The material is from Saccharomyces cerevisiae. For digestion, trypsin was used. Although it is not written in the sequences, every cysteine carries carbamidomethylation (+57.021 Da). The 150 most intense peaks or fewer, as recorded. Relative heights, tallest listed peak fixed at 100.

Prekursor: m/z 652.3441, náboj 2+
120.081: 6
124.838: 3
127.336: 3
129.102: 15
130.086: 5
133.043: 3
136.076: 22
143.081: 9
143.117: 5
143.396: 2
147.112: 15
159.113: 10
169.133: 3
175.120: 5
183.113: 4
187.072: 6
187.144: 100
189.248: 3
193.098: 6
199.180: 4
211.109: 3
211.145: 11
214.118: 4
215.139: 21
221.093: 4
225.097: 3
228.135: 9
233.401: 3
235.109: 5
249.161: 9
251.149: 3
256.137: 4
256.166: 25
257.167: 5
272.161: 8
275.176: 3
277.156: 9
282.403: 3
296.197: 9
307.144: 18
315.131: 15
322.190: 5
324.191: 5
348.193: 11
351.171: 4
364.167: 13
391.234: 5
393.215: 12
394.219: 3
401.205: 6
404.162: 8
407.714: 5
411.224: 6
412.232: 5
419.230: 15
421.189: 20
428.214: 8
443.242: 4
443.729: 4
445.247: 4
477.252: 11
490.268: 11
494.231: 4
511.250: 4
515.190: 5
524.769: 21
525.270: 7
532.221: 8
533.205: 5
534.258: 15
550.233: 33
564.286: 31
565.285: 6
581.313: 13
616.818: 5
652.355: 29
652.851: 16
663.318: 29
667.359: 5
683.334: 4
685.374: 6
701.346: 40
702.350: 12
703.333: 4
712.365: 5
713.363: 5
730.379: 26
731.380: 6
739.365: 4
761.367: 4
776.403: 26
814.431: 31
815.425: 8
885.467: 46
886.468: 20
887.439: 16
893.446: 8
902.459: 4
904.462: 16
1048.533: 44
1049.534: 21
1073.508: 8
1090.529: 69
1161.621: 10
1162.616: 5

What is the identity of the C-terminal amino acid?
K (lysine).

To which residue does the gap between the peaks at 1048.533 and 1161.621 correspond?
The distance between the peaks is 113.088, which fits the residue mass of leucine or isoleucine (L/I), 113.084.

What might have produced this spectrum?
AALYALHSLGCK (very strong)

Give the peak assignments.
885.467 y8; 1048.533 y9; 701.346 y6; 814.431 y7; 564.286 y5; 256.166 b3; 136.076 Imm-Y; 524.769 y9^2; 1049.534 y9+i; 886.468 y8+i; 307.144 y2; 147.112 y1; 419.230 b4; 129.102 y1-H2O; 364.167 y3; 581.313 y10^2; 702.350 y6+i; 477.252 y4; 490.268 b5; 348.193 internal ALY; 1161.621 y10; 143.081 b2; 525.270 y9^2+i; 565.285 y5+i; 407.714 y7^2; 322.190 internal ALH; 1162.616 y10+i; 130.086 y1-NH3; 616.818 y11^2; 257.167 b3+i; 391.234 a4; 683.334 y6-H2O; 443.242 y8^2; 351.171 y6^2; 133.043 Imm-C(cam)

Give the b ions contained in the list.
b2, b3, b4 and b5.

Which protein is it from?
Pentafunctional AROM polypeptide (ARO1, P08566), residues 1440 to 1451.

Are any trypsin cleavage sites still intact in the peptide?
No.

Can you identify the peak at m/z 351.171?
Peak m/z 351.171 -> y6^2: the last 6 residues (HSLGCK), charge 2+.